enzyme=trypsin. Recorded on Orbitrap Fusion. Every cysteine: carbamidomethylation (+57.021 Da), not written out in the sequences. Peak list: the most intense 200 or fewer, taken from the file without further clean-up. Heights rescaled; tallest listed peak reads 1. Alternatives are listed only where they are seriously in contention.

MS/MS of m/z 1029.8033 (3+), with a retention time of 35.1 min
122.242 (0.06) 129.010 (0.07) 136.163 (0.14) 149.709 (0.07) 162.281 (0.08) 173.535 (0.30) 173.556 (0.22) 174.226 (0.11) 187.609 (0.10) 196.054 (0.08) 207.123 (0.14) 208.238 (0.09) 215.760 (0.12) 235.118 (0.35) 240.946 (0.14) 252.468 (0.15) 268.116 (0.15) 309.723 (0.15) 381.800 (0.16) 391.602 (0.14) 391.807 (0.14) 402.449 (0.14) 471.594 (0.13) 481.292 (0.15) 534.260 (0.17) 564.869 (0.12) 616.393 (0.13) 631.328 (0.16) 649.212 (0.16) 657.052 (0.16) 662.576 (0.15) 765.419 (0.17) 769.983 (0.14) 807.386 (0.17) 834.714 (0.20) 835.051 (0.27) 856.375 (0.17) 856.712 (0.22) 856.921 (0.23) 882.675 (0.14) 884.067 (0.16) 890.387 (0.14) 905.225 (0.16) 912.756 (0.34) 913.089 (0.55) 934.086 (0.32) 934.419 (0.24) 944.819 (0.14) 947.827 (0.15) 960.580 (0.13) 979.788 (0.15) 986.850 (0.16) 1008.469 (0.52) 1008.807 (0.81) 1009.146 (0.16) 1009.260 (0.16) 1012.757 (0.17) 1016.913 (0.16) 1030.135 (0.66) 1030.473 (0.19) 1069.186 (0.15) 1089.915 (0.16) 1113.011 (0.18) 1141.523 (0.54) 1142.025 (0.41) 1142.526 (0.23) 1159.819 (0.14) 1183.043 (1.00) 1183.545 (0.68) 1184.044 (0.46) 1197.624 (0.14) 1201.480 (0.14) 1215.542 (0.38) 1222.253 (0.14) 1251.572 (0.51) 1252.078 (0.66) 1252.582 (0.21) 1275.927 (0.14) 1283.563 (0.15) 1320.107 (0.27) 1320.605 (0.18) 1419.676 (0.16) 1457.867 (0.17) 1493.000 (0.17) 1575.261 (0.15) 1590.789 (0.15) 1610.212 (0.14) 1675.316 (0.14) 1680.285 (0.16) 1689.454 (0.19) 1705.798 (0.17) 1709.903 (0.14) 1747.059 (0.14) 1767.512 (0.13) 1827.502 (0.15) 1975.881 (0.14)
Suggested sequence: SSLPHHM[+15.9949]GGYYEVGYGGRDATFGLSAGER, tentative, 60%
Observed mass: 3086.388 Da
Marked peaks: {"807.386": "y16 2+", "856.921": "y17 2+", "934.086": "y26 3+", "934.419": "y26 3+ iso1", "1008.469": "prec-CH4SO 3+", "1008.807": "prec-CH4SO 3+ iso1", "1009.146": "prec-CH4SO 3+ iso2", "1113.011": "y21 2+", "1141.523": "y22 2+", "1142.025": "y22 2+ iso1", "1142.526": "y22 2+ iso2", "1251.572": "y24-CH4SO 2+", "1252.078": "y24-CH4SO 2+ iso1", "1252.582": "y24-CH4SO 2+ iso2", "1283.563": "y24 2+"}